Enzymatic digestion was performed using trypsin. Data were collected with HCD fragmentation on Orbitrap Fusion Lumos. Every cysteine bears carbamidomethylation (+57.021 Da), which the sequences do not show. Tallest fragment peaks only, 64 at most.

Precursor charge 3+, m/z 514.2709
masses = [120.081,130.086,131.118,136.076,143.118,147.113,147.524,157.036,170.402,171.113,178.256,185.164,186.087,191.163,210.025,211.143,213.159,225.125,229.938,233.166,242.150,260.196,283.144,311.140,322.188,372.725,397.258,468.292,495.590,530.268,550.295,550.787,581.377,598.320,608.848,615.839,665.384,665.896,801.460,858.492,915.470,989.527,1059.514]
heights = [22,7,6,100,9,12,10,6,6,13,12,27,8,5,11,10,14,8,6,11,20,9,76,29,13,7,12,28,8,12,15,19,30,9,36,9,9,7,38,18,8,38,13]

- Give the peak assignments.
  120.081 is imm F, 130.086 is y1-NH3, 136.076 is imm Y, 147.113 is y1, 186.087 is int QG, 242.150 is int LQ, 260.196 is y2, 283.144 is a2, 311.140 is b2, 322.188 is int IAH, 372.725 is y6^2, 397.258 is y3, 468.292 is y4, 550.787 is y10-NH3^2, 581.377 is y5, 615.839 is y11^2, 801.460 is y7, 915.470 is y8-NH3, 989.527 is y9

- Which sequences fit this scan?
  YFLQGMGYIAHLK
Match confidence: very high
Also possible: none in contention